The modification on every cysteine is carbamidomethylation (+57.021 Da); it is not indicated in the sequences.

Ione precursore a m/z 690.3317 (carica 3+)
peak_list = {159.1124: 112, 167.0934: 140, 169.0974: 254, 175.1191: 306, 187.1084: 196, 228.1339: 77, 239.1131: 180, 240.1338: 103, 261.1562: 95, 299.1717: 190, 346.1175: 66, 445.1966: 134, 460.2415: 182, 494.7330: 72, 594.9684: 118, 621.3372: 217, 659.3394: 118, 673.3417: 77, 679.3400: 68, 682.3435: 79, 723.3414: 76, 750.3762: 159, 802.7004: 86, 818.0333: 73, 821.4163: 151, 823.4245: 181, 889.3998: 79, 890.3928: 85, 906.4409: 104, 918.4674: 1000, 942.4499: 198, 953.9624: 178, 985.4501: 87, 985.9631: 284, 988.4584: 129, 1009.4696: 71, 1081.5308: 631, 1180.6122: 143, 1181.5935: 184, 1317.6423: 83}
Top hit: VSAFM[Oxidation]EAHVYPAEAVFER
ID confidence: very strong, 99%
Formula: C94H137N23O28S
Monoisotopic mass: 2067.9724 Da
Mass error: +0.4 ppm
Cleavages seen: 11 of 17
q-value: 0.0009
Ion assignments:
159.1124  a2
169.0974  b2-H2O
175.1191  y1
187.1084  b2
240.1338  b3-H2O
445.1966  b8++
494.7330  b9++
621.3372  y5
659.3394  y11++
750.3762  y6
821.4163  y7
889.3998  b8
906.4409  y15++
918.4674  y8
985.4501  y17++
988.4584  b9
1081.5308  y9
1180.6122  y10
1317.6423  y11

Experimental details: Biological source: Pseudomonas aeruginosa BWHPSA046. Sample conditions: strain: PAO1; material: total cell lysate; extract: streptavidin enrichment of desthiobiotin-clicked proteins. Proteolysis was carried out with trypsin. Spectra were acquired on Q Exactive Plus. Fragment peaks have been charge-reduced to 1+ wherever their charge could be determined.